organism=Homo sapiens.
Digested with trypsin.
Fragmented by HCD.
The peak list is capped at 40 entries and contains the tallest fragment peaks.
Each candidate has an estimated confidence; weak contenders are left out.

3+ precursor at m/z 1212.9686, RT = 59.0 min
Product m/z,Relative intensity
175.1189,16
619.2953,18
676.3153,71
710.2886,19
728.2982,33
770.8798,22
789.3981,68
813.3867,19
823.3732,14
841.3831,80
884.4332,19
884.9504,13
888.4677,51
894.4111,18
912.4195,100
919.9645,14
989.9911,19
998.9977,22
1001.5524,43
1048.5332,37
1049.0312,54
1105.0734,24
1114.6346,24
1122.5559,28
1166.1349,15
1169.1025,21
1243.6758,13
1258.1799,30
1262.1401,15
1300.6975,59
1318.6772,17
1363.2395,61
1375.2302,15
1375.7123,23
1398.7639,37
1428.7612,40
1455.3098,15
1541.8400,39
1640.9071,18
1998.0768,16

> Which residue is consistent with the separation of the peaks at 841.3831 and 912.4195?
It works out to 71.0364, which fits alanine (A) (residue mass 71.0371).

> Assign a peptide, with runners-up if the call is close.
TDSWTHLAPLPSPHVGAASAVLQGELLVLGGYSHR
Estimated probability: 99%

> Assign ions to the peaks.
912.4195 b8 | 841.3831 b7 | 676.3153 y6 | 789.3981 y7 | 1363.2395 y27++ | 1300.6975 y12 | 1049.0312 b21++ iso1 | 888.4677 y8 | 1001.5524 y9 | 1428.7612 y13 | 1541.8400 y14 | 1398.7639 y28++ | 1048.5332 b21++ | 728.2982 b6 | 1258.1799 y25++ | 1122.5559 b10 | 1105.0734 b22++ | 1114.6346 y10 | 998.9977 b20++ | 770.8798 b14++ | 1169.1025 b23++ | 710.2886 b6-H2O | 813.3867 a7 | 989.9911 b20-H2O++ | 894.4111 b8-H2O | 619.2953 y5 | 1640.9071 y15 | 1318.6772 b26++ | 1998.0768 y20 | 175.1189 y1 | 1455.3098 y29++ | 1262.1401 b25++ | 1166.1349 y23++ | 1375.2302 b27++ | 823.3732 b7-H2O | 919.9645 b18++ | 1243.6758 y11